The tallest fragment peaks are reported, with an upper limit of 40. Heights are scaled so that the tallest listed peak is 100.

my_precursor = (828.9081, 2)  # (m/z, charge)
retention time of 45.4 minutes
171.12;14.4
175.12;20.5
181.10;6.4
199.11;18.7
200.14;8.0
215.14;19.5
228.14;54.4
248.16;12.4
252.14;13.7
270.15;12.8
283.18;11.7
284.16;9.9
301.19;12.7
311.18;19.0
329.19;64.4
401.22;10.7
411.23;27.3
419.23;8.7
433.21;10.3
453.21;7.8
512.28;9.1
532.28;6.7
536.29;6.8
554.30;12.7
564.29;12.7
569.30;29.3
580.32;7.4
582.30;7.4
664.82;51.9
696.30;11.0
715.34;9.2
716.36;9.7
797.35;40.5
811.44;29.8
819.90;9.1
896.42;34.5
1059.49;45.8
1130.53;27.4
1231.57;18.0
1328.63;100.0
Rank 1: GGLTPTAYVTNEYDR 0.99
Modified residues: none
Monoisotopic mass: 1655.7791 Da
Explained peaks:
171.12  int. GL
175.12  y1
181.10  int. TP-18
199.11  int. TP
200.14  a3
215.14  int. LT
228.14  b3
252.14  int. PTA-18
270.15  int. PTA
301.19  a4
311.18  b4-18
329.19  b4
433.21  int. PTAY
453.21  y3
532.28  int. PTAYV
580.32  b7-18
664.82  y11(2+)
696.30  y5
715.34  y12(2+)
797.35  y6
819.90  precursor-18(2+)
896.42  y7
1059.49  y8
1130.53  y9
1231.57  y10
1328.63  y11

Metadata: Conditions of this sample: material: bacterial cells; medium: meat simulation medium; time: exponential growth phase. Cleaved with trypsin. How were the spectra acquired? On Q Exactive HF-X, using HCD.